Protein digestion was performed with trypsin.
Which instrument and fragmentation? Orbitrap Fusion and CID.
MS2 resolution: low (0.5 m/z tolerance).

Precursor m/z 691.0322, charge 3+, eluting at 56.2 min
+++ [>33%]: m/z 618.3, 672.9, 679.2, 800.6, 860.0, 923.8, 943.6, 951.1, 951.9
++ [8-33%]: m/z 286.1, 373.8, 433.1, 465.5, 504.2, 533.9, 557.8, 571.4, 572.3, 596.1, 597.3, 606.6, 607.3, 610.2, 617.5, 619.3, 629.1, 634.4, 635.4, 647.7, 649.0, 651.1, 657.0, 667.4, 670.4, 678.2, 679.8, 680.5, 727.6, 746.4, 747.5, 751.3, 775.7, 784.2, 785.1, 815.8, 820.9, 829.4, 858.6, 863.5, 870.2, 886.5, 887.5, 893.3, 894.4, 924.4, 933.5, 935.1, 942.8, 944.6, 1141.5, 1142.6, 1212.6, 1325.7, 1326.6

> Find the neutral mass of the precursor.
Subtract 1.00728 from the m/z and multiply the result by 3: 2070.075 Da.

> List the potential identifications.
AVDADIERAAEALKNANSGR - 0.99

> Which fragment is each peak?
b(3)+ (286.1), y(7)++ (373.8), y(4)+ (433.1), y(5)+ (504.2), b(11)++ (571.4), y(17)+++ (596.1), y(6)+ (618.3), y(6)+ iso1 (619.3), y(13)++ (679.2), b(14)++ (727.6), y(7)+ (746.4), y(7)+ iso1 (747.5), y(15)++ (800.6), b(9)-NH3+ (924.4), y(18)++ (951.1), b(11)+ (1141.5), b(12)+ (1212.6), b(13)+ (1325.7), b(13)+ iso1 (1326.6)

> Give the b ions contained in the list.
b3, b11, b12, b13 and b14.